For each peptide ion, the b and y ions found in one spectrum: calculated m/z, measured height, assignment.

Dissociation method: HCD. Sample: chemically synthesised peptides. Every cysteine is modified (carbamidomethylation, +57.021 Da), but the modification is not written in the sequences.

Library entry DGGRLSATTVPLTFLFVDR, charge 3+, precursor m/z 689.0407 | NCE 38
> (175.119,5103) <y1>
> (325.187,646) <y5(2+)>
> (389.214,881) <y3>
> (536.283,3386) <y4>
> (649.367,2440) <y5>
> (657.331,1569) <b7>
> (758.379,766) <b8>
> (796.435,4321) <y6>
> (859.427,4775) <b9>
> (897.483,7676) <y7>
> (958.495,5605) <b10>
> (1010.567,2355) <y8>
> (1107.620,10000) <y9>

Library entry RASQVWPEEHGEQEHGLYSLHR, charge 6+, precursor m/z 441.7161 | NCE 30
> (156.593,353) <y2(2+)>
> (158.092,168) <b3(2+)>
> (175.119,3557) <y1>
> (213.135,238) <y3(2+)>
> (222.122,318) <b4(2+)>
> (228.146,1321) <b2>
> (256.651,251) <y4(2+)>
> (312.178,3708) <y2>
> (315.178,1694) <b3>
> (338.182,889) <y5(2+)>
> (364.696,698) <b6(2+)>
> (413.222,327) <b7(2+)>
> (425.262,1765) <y3>
> (443.236,10000) <b4>
> (491.764,2058) <y8(2+)>
> (512.294,5435) <y4>
> (521.587,1110) <y13(3+)>
> (542.305,7871) <b5>
> (564.601,332) <y14(3+)>
> (607.615,728) <y15(3+)>
> (639.966,2078) <y16(3+)>
> (675.357,5371) <y5>
> (713.347,2007) <y12(2+)>
> (781.877,337) <y13(2+)>
> (788.441,1182) <y6>
> (845.463,3538) <y7>
> (982.522,434) <y8>

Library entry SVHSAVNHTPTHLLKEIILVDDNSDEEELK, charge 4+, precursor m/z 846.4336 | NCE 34
> (147.113,3584) <y1>
> (187.108,1510) <b2>
> (260.197,2358) <y2>
> (324.166,8604) <y5(2+)>
> (324.167,8604) <b3>
> (389.239,1926) <y3>
> (411.199,1774) <b4>
> (416.707,2915) <b8(2+)>
> (467.230,3315) <b9(2+)>
> (482.236,1687) <b5>
> (518.282,2285) <y4>
> (581.304,2169) <b6>
> (622.339,1553) <b17(3+)>
> (634.810,2223) <b12(2+)>
> (647.325,3276) <y5>
> (660.034,2734) <b18(3+)>
> (691.352,2417) <b13(2+)>
> (695.347,3904) <b7>
> (747.894,2571) <b14(2+)>
> (762.352,2986) <y6>
> (811.942,1494) <b15(2+)>
> (832.406,1508) <b8>
> (849.384,5229) <y7>
> (933.005,1584) <b17(2+)>
> (963.427,3701) <y8>
> (989.547,2014) <b18(2+)>
> (1078.453,2605) <y9>
> (1193.480,10000) <y10>
> (1292.549,6079) <y11>
> (1405.633,3669) <y12>

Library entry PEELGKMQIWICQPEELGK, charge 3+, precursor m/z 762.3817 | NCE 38
> (147.113,3557) <y1>
> (204.134,2859) <y2>
> (227.103,8052) <b2>
> (317.218,2188) <y3>
> (356.145,10000) <b3>
> (446.261,1301) <y4>
> (469.229,3806) <b4>
> (526.251,1306) <b5>
> (575.304,1224) <y5>
> (654.346,2177) <b6>
> (672.356,9067) <y6>
> (913.445,1825) <b8>
> (960.445,1815) <y8>
> (1073.530,1746) <y9>
> (1259.609,1901) <y10>